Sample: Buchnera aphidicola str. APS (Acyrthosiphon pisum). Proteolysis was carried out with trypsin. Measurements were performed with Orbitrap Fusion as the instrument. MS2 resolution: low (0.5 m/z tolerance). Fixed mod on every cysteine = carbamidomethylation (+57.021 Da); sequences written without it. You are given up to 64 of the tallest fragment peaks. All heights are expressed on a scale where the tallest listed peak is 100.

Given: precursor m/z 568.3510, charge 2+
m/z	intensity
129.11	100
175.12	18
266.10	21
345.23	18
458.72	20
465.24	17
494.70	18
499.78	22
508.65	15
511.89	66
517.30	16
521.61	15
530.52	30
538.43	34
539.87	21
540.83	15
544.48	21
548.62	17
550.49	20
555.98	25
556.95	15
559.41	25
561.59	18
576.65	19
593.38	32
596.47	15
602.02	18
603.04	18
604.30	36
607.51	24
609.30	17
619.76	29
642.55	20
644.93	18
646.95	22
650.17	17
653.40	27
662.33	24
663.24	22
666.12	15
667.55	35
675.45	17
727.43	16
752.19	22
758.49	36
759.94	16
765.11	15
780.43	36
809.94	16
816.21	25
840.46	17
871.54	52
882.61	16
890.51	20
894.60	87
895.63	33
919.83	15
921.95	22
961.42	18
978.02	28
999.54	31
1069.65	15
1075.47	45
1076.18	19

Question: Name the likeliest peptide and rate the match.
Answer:
#1 IKNIEHLIR (almost certain, 99%)

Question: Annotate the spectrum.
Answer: y1 (175.12), y8 2+ (511.89), y4 (538.43), parent-H2O 2+ (559.41), y5 (667.55), y6 (780.43), y7 (894.60), y7 13C (895.63)

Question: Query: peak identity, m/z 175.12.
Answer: The peak at m/z 175.12 is the ion y1, which here means the last residue (R), charge 1+.